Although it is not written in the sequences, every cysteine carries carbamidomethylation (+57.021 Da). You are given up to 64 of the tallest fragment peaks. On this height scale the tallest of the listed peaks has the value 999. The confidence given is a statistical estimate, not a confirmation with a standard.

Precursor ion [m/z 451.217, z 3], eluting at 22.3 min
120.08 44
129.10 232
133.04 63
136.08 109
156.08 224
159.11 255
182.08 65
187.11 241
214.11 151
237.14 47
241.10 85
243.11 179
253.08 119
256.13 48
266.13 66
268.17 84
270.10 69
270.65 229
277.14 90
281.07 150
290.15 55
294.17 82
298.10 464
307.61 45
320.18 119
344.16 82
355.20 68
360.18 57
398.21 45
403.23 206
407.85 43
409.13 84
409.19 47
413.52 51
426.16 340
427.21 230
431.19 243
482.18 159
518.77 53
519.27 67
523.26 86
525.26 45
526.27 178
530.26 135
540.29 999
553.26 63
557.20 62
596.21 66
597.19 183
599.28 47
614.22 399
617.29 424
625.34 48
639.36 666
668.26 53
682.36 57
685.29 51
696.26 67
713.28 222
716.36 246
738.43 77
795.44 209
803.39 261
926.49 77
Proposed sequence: CHQMGVVHRDL, confident
PTMs: only the fixed ones; Theoretical neutral mass: 1350.6285 Da; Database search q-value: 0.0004; Measured neutral mass: 1350.629 Da; Peptide ends: one end was not made by the enzyme
Assigned peaks: 133.04 is a1, 237.14 is internal-VH, 266.13 is internal-HQ, 270.10 is a2, 270.65 is y4^2, 294.17 is internal-HR, 298.10 is b2, 307.61 is b5^2, 320.18 is y5^2, 403.23 is y3, 409.13 is b3-NH3, 409.19 is internal-HRD, 426.16 is b3, 518.77 is y9-H2O^2, 519.27 is y9-H2O^2 M+1, 523.26 is y4-NH3, 540.29 is y4, 553.26 is b9^2, 557.20 is b4, 596.21 is b5-H2O, 597.19 is b5-NH3, 614.22 is b5, 639.36 is y5, 685.29 is a6, 696.26 is b6-NH3, 713.28 is b6, 738.43 is y6, 795.44 is y7, 926.49 is y8

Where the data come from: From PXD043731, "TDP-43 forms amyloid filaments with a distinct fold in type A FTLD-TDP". The sample was taken from Homo sapiens. The study determines cryo-EM structures of assembled TDP-43 filaments from prefrontal cortex of individuals with type A FTLD-TDP. Mass spectrometry of the sarkosyl-insoluble, pronase-treated filament fraction was used to identify post-translational modifications of assembled TDP-43. The two runs are STAGE-tip fractions of chymotryptic digests; there is no control group. The proteins underwent chymotrypsin digestion. Acquired on Orbitrap Eclipse with HCD.